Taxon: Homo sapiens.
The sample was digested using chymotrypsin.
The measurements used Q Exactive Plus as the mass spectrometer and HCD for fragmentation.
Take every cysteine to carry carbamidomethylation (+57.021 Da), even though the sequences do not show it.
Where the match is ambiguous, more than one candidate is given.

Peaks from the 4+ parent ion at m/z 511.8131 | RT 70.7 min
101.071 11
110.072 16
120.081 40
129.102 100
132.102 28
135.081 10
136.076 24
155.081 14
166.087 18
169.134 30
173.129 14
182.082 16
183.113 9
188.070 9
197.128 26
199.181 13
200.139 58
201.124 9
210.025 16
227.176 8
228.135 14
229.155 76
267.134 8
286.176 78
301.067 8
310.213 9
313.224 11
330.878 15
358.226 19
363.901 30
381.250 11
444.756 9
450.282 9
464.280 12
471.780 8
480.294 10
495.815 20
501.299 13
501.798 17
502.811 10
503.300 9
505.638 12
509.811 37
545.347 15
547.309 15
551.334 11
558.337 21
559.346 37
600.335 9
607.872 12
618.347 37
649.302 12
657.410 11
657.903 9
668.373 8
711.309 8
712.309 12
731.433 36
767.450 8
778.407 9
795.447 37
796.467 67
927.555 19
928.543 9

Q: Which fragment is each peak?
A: 132.102: y1 +L | 547.309: y5 | 618.347: y6 +A | 731.433: y7 +I | 927.555: y9 +PV | 464.280: y9++ | 200.139: b2 +KA | 313.224: b3 +I | 450.282: b4 +H | 509.811: b9++ | 559.346: b10++ +V | 607.872: b11++ +P | 657.410: b12++ +V | 600.335: y6-H2O | 183.113: b2-NH3 | 444.756: b8-NH3++ | 501.299: b9-NH3++ | 310.213: IVP internal | 381.250: PVIA internal | 110.072: Imm-H

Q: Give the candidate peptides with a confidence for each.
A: KAIHNKVNIVPVIAKADTL
Confidence: 99%

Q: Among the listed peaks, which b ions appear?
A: b2, b3, b4, b9, b10, b11 and b12.

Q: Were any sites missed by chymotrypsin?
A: No missed sites.